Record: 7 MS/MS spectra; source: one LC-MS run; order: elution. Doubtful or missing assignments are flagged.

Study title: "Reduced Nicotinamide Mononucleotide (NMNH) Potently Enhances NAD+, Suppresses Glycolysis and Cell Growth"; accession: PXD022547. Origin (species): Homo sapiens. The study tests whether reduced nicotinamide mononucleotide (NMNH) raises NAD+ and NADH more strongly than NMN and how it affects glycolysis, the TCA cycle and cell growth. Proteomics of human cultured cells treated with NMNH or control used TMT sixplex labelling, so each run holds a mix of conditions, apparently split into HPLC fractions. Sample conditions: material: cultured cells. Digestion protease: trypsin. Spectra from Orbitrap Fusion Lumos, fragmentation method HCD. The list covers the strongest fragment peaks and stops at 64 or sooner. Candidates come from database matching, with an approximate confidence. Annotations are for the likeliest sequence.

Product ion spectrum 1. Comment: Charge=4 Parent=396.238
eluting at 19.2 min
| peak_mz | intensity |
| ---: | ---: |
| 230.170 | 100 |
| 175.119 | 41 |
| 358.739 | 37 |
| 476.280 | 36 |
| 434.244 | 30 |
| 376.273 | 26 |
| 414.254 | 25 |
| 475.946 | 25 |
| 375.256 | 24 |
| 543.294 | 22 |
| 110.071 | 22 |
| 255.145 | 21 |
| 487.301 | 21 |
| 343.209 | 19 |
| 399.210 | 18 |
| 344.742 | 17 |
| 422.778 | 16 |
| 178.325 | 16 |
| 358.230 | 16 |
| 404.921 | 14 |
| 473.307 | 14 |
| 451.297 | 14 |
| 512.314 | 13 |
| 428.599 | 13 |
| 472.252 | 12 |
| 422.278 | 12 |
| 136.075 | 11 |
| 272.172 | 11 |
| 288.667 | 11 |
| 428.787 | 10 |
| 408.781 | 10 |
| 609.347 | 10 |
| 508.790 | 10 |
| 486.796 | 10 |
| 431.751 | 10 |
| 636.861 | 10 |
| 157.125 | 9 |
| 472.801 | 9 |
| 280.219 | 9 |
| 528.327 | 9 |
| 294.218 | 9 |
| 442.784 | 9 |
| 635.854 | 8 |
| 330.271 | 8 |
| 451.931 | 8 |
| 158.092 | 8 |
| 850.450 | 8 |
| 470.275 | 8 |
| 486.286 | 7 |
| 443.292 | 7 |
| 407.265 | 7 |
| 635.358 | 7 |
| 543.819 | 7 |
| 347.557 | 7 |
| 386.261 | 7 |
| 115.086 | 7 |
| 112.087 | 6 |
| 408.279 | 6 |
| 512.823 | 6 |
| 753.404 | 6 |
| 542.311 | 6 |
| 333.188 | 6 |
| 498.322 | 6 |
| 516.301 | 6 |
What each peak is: 175.12 (y1) | 399.21 (y3) | 609.35 (y5) | 358.23 (b1) | 486.29 (b2) | 422.28 (b3 2+) | 486.80 (b4 2+) | 158.09 (y1-NH3) | 110.07 (imm(H)) | 112.09 (imm(R-NH3)) | 230.17 (cleaved tag) | 422.78 (b3 2+ 13C) | 487.30 (b4 2+ 13C)
Candidate sequences:
1. [TMT6plex]-QQK[TMT6plex]EPLSHR selected as M+1, 0.99
Intensity explained: 31%
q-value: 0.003
Precursor neutral mass: 1580.923 Da (M+1 peak)

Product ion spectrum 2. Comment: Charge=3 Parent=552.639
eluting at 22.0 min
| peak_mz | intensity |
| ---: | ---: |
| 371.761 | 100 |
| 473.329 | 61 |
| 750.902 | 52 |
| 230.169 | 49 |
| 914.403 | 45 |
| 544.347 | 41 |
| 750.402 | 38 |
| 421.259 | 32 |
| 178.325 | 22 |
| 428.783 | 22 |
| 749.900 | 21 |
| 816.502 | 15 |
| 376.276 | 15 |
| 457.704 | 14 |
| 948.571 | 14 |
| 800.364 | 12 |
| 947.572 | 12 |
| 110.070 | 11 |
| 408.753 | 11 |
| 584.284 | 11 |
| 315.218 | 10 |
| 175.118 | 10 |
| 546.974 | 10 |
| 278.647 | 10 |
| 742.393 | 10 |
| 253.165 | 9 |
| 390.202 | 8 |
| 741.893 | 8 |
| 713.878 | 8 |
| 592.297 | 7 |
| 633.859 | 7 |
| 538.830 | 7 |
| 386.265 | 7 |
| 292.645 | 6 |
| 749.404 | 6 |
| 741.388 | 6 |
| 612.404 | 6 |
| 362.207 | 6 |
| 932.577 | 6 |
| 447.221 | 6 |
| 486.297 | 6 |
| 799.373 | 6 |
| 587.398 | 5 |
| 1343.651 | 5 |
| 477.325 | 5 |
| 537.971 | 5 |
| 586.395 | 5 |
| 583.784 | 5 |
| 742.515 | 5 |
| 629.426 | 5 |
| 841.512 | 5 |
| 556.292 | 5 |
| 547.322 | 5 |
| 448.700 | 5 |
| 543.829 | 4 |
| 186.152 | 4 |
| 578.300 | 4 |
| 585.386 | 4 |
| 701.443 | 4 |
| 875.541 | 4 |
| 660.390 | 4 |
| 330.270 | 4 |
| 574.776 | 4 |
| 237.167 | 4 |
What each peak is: 376.28 (y1) | 473.33 (y2) | 237.17 (y2 2+) | 629.43 (y3) | 315.22 (y3 2+) | 742.52 (y4) | 371.76 (y4 2+) | 486.30 (y6 2+) | 633.86 (y9 2+) | 390.20 (b1) | 447.22 (b2) | 584.28 (b3) | 292.65 (b3 2+) | 799.37 (b5) | 914.40 (b6) | 457.70 (b6 2+) | 592.30 (b8 2+) | 612.40 (y3-NH3) | 448.70 (b6-H2O 2+) | 583.78 (b8-NH3 2+) | 362.21 (a1) | 556.29 (a3) | 110.07 (imm(H)) | 230.17 (cleaved tag)
Candidate sequences:
1. [TMT6plex]-C[Carbamidomethyl]GHTNN[Deamidated]LRPK[TMT6plex], 0.85
2. [TMT6plex]-C[Carbamidomethyl]GHTN[Deamidated]NLRPK[TMT6plex], 0.15
The site of the modification is ambiguous.
Intensity explained: 47%
Precursor neutral mass: 1654.895 Da

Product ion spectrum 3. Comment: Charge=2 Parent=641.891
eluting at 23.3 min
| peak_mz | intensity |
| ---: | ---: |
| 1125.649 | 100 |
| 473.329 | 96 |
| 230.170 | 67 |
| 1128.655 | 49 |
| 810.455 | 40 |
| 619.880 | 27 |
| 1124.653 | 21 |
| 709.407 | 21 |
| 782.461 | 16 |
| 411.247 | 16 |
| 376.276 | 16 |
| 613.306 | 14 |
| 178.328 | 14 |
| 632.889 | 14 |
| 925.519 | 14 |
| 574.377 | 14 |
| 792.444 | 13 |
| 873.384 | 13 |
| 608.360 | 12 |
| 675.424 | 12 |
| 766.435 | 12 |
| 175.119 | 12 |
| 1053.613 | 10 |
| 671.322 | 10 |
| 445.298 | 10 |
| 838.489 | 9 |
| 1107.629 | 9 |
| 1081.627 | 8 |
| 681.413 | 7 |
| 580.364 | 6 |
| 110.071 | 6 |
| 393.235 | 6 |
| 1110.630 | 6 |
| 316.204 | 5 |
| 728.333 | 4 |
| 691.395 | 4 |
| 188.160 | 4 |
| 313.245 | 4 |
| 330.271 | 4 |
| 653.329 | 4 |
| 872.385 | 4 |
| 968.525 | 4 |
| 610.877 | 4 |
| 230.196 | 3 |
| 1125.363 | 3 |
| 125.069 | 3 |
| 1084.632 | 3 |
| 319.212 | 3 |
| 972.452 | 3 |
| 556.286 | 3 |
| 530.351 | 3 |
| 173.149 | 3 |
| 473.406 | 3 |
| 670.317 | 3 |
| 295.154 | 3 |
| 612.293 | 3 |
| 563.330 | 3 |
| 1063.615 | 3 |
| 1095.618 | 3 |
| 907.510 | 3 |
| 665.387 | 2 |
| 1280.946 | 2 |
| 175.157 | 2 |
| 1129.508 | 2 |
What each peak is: 376.28 (y1) | 473.33 (y2) | 574.38 (y3) | 675.42 (y4) | 838.49 (y5) | 925.52 (y6) | 445.30 (b2) | 608.36 (b3) | 709.41 (b4) | 810.46 (b5) | 907.51 (b6) | 691.40 (b4-H2O) | 792.44 (b5-H2O) | 330.27 (a1) | 580.36 (a3) | 681.41 (a4) | 782.46 (a5) | 632.89 (precursor-H2O 2+) | 230.17 (cleaved tag)
Candidate sequences:
1. K[TMT6plex]SYTTPK[TMT6plex], 0.45
2. [TMT6plex]-KSYTTPK[TMT6plex], 0.45
The site of the modification is ambiguous.
Precursor neutral mass: 1281.767 Da

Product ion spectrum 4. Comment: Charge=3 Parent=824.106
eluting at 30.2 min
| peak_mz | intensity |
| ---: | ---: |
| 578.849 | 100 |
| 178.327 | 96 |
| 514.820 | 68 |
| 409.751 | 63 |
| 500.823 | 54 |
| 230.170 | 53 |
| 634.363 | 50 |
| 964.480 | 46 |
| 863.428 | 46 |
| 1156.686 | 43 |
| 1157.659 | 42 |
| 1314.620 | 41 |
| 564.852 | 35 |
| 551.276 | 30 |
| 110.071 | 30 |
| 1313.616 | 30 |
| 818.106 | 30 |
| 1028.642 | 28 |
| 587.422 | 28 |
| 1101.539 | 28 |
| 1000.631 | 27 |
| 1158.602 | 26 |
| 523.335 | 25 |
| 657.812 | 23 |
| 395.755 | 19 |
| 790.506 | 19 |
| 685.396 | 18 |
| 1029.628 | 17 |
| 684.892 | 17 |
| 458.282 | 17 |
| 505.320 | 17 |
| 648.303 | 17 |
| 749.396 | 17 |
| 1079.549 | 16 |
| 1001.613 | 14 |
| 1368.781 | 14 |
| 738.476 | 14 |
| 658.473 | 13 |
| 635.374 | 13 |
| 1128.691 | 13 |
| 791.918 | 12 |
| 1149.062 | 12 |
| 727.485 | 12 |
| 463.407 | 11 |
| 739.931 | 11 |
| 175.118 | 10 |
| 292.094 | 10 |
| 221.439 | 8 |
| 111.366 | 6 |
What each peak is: 505.32 (y2) | 634.36 (y3) | 749.40 (y4) | 863.43 (y5) | 964.48 (y6) | 1101.54 (y7) | 551.28 (y7 2+) | 1313.62 (y9) | 587.42 (b1) | 658.47 (b2) | 409.75 (b3 2+) | 458.28 (b4 2+) | 1028.64 (b5) | 514.82 (b5 2+) | 1156.69 (b6) | 578.85 (b6 2+) | 1368.78 (b8) | 684.89 (b8 2+) | 648.30 (y9-H2O 2+) | 790.51 (a3) | 818.11 (precursor-NH3 3+) | 110.07 (imm(H)) | 230.17 (cleaved tag) | 685.40 (b8 2+ 13C) | 1314.62 (y9 13C)
Candidate sequences:
1. [TMT6plex]-K[TMT6plex]AC[Carbamidomethyl]PLQPDHTNDEK[TMT6plex]E selected as M+1, 0.99
Intensity explained: 62%
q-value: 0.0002
Precursor neutral mass: 2469.296 Da (M+1 peak)

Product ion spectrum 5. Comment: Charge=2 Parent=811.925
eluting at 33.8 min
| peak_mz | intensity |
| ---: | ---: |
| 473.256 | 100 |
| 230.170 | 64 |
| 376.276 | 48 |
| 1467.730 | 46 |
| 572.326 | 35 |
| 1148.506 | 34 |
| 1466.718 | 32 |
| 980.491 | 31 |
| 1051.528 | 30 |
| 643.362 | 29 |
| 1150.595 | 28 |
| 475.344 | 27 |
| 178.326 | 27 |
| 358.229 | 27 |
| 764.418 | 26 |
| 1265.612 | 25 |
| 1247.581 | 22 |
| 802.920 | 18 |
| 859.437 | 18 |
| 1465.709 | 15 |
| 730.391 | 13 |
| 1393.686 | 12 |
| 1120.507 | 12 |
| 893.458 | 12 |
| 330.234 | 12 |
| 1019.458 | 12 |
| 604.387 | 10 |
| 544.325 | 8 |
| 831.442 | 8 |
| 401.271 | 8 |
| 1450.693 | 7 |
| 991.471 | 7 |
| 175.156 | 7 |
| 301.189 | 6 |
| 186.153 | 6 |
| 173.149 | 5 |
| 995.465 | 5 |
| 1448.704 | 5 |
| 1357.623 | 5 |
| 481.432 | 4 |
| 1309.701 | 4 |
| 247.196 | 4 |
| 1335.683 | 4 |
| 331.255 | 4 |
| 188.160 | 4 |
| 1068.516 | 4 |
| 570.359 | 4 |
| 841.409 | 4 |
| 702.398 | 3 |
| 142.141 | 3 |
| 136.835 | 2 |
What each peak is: 376.28 (y1) | 475.34 (y2) | 604.39 (y3) | 764.42 (y4) | 893.46 (y5) | 980.49 (y6) | 1051.53 (y7) | 1150.60 (y8) | 1265.61 (y9) | 358.23 (b1) | 473.26 (b2) | 572.33 (b3) | 643.36 (b4) | 730.39 (b5) | 859.44 (b6) | 1019.46 (b7) | 1148.51 (b8) | 1247.58 (b9) | 330.23 (a1) | 544.33 (a3) | 702.40 (a5) | 831.44 (a6) | 991.47 (a7) | 1120.51 (a8) | 802.92 (precursor-H2O 2+) | 230.17 (cleaved tag)
Candidate sequences:
1. [TMT6plex]-QDVASEC[Carbamidomethyl]EVK[TMT6plex], 0.99
Intensity explained: 74%
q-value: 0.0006
Precursor neutral mass: 1621.835 Da

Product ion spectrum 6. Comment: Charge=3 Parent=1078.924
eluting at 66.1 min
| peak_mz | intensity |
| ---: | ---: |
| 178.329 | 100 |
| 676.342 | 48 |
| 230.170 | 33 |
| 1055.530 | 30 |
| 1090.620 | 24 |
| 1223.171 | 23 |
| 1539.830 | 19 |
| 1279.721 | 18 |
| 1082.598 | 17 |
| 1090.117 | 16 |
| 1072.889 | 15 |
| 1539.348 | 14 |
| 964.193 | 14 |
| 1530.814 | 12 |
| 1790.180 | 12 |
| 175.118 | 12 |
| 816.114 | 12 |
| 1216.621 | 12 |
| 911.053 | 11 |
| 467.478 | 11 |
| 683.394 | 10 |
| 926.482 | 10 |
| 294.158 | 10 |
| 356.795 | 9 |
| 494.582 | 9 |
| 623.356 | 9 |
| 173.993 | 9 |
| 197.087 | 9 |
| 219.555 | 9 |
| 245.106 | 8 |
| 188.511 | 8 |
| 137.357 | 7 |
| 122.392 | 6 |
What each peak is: 175.12 (y1) | 676.34 (y6) | 926.48 (y8) | 1055.53 (y9) | 911.05 (b10 2+) | 1090.12 (b13 2+) | 1223.17 (b15 2+) | 1279.72 (b16 2+) | 230.17 (cleaved tag) | 1090.62 (b13 2+ 13C)
Candidate sequences:
1. [TMT6plex]-DK[TMT6plex]GEYTLVVK[TMT6plex]WGDEHIPGSPYR selected as M+1, 0.90
Intensity explained: 40%
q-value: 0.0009
Precursor neutral mass: 3233.750 Da (M+1 peak)

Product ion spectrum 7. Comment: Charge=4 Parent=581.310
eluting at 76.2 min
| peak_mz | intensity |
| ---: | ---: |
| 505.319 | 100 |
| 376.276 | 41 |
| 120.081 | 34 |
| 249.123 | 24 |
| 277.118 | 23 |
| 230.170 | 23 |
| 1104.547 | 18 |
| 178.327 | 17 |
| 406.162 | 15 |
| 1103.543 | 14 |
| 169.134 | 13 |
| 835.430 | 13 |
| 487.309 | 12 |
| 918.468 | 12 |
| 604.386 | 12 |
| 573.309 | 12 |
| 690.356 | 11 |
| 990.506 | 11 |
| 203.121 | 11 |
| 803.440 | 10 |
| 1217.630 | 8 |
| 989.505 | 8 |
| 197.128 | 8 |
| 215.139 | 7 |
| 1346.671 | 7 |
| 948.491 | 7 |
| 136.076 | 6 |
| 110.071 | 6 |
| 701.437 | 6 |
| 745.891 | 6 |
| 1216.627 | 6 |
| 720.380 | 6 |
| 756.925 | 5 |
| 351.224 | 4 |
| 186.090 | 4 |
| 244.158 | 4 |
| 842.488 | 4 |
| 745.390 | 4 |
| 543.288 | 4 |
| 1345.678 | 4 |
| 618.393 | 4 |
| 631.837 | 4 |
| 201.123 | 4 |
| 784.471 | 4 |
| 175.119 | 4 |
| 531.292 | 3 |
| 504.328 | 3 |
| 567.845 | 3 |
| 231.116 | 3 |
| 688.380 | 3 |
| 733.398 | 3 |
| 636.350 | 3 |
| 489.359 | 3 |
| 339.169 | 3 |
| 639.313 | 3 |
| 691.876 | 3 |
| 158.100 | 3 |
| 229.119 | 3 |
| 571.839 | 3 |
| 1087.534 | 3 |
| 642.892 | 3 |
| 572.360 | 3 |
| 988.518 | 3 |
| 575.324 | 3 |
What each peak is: 376.28 (y1) | 505.32 (y2) | 604.39 (y3) | 701.44 (y4) | 351.22 (y4 2+) | 277.12 (b2) | 406.16 (b3) | 487.31 (y2-H2O) | 244.16 (y2-H2O 2+) | 249.12 (a2) | 169.13 (internal-PV-CO) | 197.13 (internal-PV) | 201.12 (internal-DL-CO) | 215.14 (internal-TL) | 229.12 (internal-DL) | 120.08 (imm(F)) | 230.17 (cleaved tag)
Candidate sequences:
1. FEELNADLFRGTLDPVEK[TMT6plex], 0.90
Intensity explained: 54%
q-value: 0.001
Precursor neutral mass: 2321.211 Da